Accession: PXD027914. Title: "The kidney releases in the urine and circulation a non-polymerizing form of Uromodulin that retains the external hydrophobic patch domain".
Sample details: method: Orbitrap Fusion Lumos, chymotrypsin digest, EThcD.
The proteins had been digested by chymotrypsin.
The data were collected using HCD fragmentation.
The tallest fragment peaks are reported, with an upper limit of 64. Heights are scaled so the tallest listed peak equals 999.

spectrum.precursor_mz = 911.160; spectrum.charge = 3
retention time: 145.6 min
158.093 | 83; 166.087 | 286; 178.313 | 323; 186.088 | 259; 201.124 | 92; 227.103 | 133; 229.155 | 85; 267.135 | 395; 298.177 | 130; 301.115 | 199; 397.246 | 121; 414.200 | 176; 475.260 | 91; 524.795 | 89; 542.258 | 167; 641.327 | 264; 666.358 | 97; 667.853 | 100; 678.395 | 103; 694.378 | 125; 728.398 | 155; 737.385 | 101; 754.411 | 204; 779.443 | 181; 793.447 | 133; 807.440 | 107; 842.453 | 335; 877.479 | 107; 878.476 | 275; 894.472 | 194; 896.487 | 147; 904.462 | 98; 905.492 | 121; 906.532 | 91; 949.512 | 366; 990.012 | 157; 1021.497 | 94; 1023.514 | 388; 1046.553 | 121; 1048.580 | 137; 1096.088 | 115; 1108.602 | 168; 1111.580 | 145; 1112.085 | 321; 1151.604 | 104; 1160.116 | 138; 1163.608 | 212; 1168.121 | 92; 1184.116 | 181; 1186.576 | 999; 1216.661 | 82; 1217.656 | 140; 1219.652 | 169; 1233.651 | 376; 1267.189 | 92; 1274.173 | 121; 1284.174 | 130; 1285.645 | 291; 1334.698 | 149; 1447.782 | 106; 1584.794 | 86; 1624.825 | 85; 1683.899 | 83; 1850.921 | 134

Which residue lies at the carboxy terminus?
Phenylalanine, written F.

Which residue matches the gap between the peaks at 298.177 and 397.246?
The peaks are 99.069 apart, matching valine (V) with residue mass 99.068.

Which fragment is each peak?
y1 (166.087); b3 (298.177); b4 (397.246); y8++ (475.260); y9++ (524.795); y5 (678.395); b13++ (728.398); y6 (807.440); b15++ (842.453); y23+++ (877.479); y7 (878.476); p-NH3+++ (905.492); y8 (949.512); y9 (1048.580); y19++ (1111.580); y19++ 13C (1112.085); y10 (1163.608); y20++ (1168.121); y21++ (1217.656); y22++ (1267.189); b15 (1683.899)

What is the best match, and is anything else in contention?
  TPVVLPRSLDFTELDVAAEKIDRF [0.99]